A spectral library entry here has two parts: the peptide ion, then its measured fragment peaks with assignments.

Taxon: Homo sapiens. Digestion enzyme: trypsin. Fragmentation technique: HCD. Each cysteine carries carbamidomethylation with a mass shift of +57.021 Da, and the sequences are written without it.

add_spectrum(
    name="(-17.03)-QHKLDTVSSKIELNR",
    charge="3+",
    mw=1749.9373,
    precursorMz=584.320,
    mz_array=[101.071, 102.055, 110.072, 120.081, 129.066, 129.102, 130.086, 136.076, 143.118, 147.112, 173.128, 175.119, 197.128, 199.108, 201.123, 216.134, 221.103, 249.098, 317.218, 377.192, 402.246, 432.245, 484.251, 489.265, 490.274, 530.292, 531.289, 553.269, 559.299, 571.281, 593.318, 605.303, 644.374, 652.328, 654.320, 688.340, 800.388, 837.408, 859.499, 946.530],
    intensity_array=[114, 105, 207, 220, 76, 999, 125, 230, 60, 180, 133, 235, 58, 55, 95, 78, 252, 286, 98, 90, 131, 66, 90, 87, 89, 70, 295, 72, 64, 60, 68, 66, 360, 58, 65, 59, 163, 117, 104, 171],
    annotation=["Q immonium", "E immonium", "H immonium", "", "", "", "", "", "", "", "", "y1", "", "", "", "", "a2", "b2", "", "b3", "y3", "", "", "", "b4", "", "y4", "", "", "", "", "b5", "y5", "", "", "b6-H2O", "", "", "y7", "y8"]
)
Match confidence: 99%

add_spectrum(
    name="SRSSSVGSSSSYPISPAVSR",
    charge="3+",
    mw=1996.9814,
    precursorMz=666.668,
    mz_array=[110.072, 120.081, 129.102, 133.043, 136.076, 147.113, 149.045, 157.061, 167.055, 175.119, 183.149, 187.144, 211.144, 225.043, 226.082, 239.095, 256.129, 285.009, 298.177, 299.061, 338.182, 341.017, 355.070, 359.028, 413.742, 429.087, 529.309, 604.305, 616.341, 661.326, 729.426, 748.354, 826.477, 835.395, 981.458, 989.557, 991.441, 1009.457, 1144.521, 1172.517],
    intensity_array=[72, 70, 200, 54, 659, 64, 66, 64, 84, 132, 275, 96, 101, 80, 53, 97, 53, 89, 73, 67, 80, 83, 126, 729, 69, 66, 215, 93, 440, 88, 170, 83, 999, 54, 97, 54, 223, 116, 166, 72],
    annotation=["", "", "", "", "Y immonium", "", "", "", "", "y1", "internal PI-CO", "", "internal PI", "", "", "", "internal SPA", "", "internal PIS", "", "", "", "", "", "y8^2", "", "y5", "b6", "y6", "b7", "y7", "b8", "y8", "b9", "a11", "", "b11-H2O", "b11", "a12", "b12"]
)
Match confidence: 99%

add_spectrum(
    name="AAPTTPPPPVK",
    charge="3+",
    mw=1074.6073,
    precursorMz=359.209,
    mz_array=[115.087, 126.055, 129.102, 130.086, 143.081, 147.113, 169.134, 171.113, 181.097, 185.092, 185.110, 195.113, 197.129, 199.108, 215.138, 238.118, 246.181, 264.134, 269.173, 282.145, 294.180, 300.155, 312.191, 317.700, 335.171, 343.233, 353.181, 380.195, 397.209, 398.203, 406.208, 422.277, 424.219, 440.286, 442.229, 494.263, 537.339, 634.391, 735.445, 836.484],
    intensity_array=[398, 76, 83, 82, 234, 200, 111, 163, 316, 48, 120, 98, 77, 163, 54, 73, 76, 187, 99, 340, 73, 55, 202, 191, 46, 401, 242, 48, 58, 106, 109, 63, 162, 999, 73, 54, 644, 372, 74, 49],
    annotation=["a2", "", "y1-H2O", "y1-NH3", "b2", "y1", "internal PV-CO", "internal PT-CO", "internal PT-H2O", "", "", "internal PP", "internal PV", "internal PT", "", "", "y2", "", "y5^2", "internal PTT-H2O", "internal PPV", "internal PTT", "", "y6^2", "", "y3", "", "", "internal PTTP", "", "", "y4-H2O", "b5-H2O", "y4", "b5", "internal PTTPP", "y5", "y6", "y7", "y8"]
)
Match confidence: 99%